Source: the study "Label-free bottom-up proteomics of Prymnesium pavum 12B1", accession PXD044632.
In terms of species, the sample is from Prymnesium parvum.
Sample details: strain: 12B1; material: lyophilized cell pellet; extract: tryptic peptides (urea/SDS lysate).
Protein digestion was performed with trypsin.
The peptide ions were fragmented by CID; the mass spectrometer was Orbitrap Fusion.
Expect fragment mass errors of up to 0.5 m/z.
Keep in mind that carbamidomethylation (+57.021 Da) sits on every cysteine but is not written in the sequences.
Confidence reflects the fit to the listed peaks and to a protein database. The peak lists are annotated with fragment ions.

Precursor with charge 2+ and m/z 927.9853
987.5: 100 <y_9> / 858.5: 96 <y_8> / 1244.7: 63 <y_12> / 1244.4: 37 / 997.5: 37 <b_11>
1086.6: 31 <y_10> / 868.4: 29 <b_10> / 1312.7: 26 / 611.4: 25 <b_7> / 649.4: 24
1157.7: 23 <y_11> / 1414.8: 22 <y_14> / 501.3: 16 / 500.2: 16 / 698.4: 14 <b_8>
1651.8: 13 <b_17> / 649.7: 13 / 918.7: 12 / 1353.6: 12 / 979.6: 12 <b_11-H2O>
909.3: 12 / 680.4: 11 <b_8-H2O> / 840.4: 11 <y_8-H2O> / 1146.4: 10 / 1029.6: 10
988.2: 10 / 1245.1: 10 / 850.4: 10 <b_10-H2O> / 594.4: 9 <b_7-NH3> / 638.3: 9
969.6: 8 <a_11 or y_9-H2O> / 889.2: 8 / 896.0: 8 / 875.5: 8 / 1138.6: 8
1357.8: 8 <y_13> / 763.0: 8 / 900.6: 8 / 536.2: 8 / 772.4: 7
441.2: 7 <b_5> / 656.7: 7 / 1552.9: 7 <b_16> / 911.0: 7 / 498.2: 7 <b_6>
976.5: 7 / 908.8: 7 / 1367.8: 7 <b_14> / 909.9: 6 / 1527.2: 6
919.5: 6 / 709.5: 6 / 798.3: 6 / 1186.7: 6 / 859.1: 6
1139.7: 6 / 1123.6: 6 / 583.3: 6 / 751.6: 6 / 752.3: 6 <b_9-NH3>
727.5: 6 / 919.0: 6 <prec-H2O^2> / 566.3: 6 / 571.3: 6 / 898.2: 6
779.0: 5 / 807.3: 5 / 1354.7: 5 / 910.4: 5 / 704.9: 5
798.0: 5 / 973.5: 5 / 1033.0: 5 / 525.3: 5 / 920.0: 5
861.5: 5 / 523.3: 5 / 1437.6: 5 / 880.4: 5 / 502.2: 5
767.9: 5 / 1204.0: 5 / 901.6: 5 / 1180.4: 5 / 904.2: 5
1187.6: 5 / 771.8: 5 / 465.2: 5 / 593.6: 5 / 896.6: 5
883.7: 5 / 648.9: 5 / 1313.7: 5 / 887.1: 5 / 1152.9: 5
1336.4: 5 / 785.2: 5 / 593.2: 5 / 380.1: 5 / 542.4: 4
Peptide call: ALGAQGISAVEPCLNAVGK, probability 0.99
Modifications: only the fixed ones; Theoretical neutral mass: 1853.9669 Da; Precursor error: -5.9 ppm; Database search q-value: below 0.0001; Measured neutral mass: 1853.956 Da